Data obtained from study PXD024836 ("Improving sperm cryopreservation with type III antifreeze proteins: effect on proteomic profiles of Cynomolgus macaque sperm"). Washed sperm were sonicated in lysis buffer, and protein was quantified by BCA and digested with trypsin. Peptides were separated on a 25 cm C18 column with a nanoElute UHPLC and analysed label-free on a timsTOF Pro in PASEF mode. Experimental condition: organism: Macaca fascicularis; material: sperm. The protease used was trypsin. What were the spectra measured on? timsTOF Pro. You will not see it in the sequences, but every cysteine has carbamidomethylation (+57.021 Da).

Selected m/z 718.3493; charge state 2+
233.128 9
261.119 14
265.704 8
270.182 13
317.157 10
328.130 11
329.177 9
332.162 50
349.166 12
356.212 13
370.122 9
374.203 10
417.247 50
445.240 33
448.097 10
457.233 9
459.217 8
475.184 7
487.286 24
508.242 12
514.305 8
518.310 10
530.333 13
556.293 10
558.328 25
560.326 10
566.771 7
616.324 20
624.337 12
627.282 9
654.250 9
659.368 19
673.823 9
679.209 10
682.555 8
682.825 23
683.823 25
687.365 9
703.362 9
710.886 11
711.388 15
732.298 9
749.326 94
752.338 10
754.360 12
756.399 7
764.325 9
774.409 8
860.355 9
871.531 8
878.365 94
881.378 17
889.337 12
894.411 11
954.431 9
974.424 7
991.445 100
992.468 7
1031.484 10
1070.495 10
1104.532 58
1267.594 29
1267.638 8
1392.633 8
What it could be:
1) APYLLESQEEEK | 90%
PTMs: none
Elemental formula: C63H98N14O24
Theoretical neutral mass: 1434.6878 Da
Mass error: -2.6 ppm
Bonds covered: 6 of 11
Order taken from the database: S7-K12
Fragment matches: 749.326 y6+, 878.365 y7+, 991.445 y8+, 1104.532 y9+, 1267.594 y10+, 682.825 y11++, 445.240 b4+, 558.328 b5+, 687.365 b6+, 732.298 y6-NH3+, 860.355 y7-H2O+, 974.424 y8-NH3+, 673.823 y11-H2O++, 417.247 a4+, 530.333 a5+, 659.368 a6+, 233.128 int PY-CO, 261.119 int PY, 356.212 int LLE, 374.203 int PYL, 487.286 int PYLL, 703.362 int PYLLES